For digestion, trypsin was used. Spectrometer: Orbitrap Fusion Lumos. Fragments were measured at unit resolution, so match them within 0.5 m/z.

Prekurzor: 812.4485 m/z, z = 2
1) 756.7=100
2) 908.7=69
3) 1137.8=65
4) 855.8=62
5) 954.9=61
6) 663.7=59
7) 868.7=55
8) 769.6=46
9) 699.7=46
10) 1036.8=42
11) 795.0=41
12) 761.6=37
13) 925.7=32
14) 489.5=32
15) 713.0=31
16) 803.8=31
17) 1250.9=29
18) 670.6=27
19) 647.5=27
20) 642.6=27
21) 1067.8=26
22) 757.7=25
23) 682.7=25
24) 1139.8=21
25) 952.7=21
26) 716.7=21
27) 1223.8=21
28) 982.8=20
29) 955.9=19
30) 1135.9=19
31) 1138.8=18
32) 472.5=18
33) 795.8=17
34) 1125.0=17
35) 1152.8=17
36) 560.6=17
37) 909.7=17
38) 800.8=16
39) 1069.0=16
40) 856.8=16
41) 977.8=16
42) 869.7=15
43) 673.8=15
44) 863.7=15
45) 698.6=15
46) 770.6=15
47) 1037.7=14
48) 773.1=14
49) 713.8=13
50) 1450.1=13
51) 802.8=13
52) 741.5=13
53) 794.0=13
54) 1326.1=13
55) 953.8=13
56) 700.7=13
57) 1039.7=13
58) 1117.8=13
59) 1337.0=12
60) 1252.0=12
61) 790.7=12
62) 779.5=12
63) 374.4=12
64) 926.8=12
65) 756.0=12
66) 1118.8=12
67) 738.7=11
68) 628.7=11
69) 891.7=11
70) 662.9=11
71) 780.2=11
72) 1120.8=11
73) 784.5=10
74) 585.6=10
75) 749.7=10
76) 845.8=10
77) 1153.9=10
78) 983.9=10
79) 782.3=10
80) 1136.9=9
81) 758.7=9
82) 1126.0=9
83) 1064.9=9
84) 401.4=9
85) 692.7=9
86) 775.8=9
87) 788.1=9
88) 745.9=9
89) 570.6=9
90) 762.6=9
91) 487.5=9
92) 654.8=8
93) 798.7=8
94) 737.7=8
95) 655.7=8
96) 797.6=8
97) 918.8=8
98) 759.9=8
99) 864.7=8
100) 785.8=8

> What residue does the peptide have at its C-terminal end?
It is arginine (R).

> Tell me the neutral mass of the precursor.
1622.882 Da, where the mass equals 2 times (m/z − 1.00728).

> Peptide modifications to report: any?
Nope.

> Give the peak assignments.
b3 = 374.4 | b4 = 487.5 | y4 = 489.5 | y5 or a5 = 560.6 | b5-H2O = 570.6 | y6 = 647.5 | y12^2+ = 682.7 | b6-H2O = 698.6 | b6-NH3 = 699.7 | b6-NH3 isotope = 700.7 | b6 = 716.7 | y7 = 761.6 | y7 isotope = 762.6 | prec-H2O^2+ = 803.8 | b7-H2O = 845.8 | b7 = 863.7 | b7 isotope = 864.7 | y8 = 908.7 | y8 isotope = 909.7 | b8 = 977.8 | y9 = 1036.8 | y9 isotope = 1037.7 | b9 = 1064.9 | b10-H2O = 1117.8 | b10 = 1135.9 | b10 isotope = 1136.9 | y10 = 1137.8 | y10 isotope = 1138.8 | y11 = 1250.9 | y11 isotope = 1252.0

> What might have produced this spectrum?
IFILTQFNSASLNR 99%

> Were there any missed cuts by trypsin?
None.

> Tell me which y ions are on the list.
y4, y6, y7, y8, y9, y10, y11 and y12.